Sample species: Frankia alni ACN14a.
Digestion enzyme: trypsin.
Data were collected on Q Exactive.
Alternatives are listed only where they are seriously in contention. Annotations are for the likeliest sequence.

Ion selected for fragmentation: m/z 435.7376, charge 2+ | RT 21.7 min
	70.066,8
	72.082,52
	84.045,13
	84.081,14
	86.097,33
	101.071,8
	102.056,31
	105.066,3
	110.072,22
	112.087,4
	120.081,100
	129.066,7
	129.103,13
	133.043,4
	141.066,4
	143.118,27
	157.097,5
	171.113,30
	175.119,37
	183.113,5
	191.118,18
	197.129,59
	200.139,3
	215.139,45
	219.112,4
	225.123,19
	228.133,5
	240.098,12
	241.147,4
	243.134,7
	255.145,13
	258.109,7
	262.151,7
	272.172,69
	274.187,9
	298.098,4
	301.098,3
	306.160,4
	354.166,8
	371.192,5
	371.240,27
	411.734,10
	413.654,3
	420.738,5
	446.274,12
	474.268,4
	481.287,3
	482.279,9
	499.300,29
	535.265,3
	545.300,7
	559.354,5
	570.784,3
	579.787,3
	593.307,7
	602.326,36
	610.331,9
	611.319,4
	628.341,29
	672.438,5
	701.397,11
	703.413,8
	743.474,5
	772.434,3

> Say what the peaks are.
175.119 -> y1+ | 272.172 -> y2+ | 371.240 -> y3+ | 499.300 -> y4+ | 628.341 -> y5+ | 243.134 -> b2+ | 255.145 -> y2-NH3+ | 481.287 -> y4-H2O+ | 610.331 -> y5-H2O+ | 611.319 -> y5-NH3+ | 306.160 -> y5-NH3++ | 225.123 -> b2-H2O+ | 354.166 -> b3-H2O+ | 102.056 -> a1+ | 215.139 -> a2+ | 197.129 -> int(VP) | 200.139 -> int(QV-CO) | 228.133 -> int(QV) | 240.098 -> int(EQ-H2O) | 258.109 -> int(EQ) | 371.192 -> int(LEQ) | 70.066 -> Imm-P | 72.082 -> Imm-V | 84.045 -> Imm-E-H2O | 86.097 -> Imm-L/I | 101.071 -> Imm-Q | 112.087 -> Imm-R-NH3

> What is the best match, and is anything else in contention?
ELEQVPR
Confidence: 99%
Also possible: none in contention
Likely interfering peptide: VAVGAAEVR (2+), giving 171.113 -> b2+ | 274.187 -> y2+ | 474.268 -> y4+ | 602.326 -> y6+ | 701.397 -> y7+ | 772.434 -> y8+